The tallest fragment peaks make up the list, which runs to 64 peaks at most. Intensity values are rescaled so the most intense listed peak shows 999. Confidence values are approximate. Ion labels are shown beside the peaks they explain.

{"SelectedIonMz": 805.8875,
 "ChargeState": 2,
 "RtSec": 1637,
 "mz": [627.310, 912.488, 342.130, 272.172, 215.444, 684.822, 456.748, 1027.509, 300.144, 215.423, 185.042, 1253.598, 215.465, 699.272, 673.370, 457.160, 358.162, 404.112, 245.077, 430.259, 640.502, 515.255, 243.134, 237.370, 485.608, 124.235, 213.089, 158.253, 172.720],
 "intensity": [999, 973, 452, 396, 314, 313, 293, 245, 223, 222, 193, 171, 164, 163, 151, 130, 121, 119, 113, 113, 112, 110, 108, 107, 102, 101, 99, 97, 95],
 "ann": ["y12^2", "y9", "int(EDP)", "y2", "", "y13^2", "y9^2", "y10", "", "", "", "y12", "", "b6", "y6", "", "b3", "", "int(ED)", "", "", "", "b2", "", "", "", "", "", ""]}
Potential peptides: {"IEDPEDPAASKGEPR": 0.90}
Precursor error: +1.3 ppm
Bonds covered: 6 of 14
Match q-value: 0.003
Protein match: Alpha-1,4 glucan phosphorylase (GPH1, A6ZX36)
Organism: Saccharomyces cerevisiae
Observed mass: 1609.760 Da

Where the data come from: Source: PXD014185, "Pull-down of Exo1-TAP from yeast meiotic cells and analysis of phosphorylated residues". Species sampled: Saccharomyces cerevisiae. Recorded for this sample: strain: VBD2070; material: meiotic cells; genotype: ndt80 deletion, Exo1-TAP, inducible CDC5; treatment: CDC5 induction; time: 8 h 15 min in meiosis (1 h 15 min after CDC5 induction); medium: sporulation medium; extract: Exo1-TAP pull-down, excised gel band. Digestion of the proteins employed trypsin. Fragment spectra were generated by HCD and measured on Q Exactive HF-X.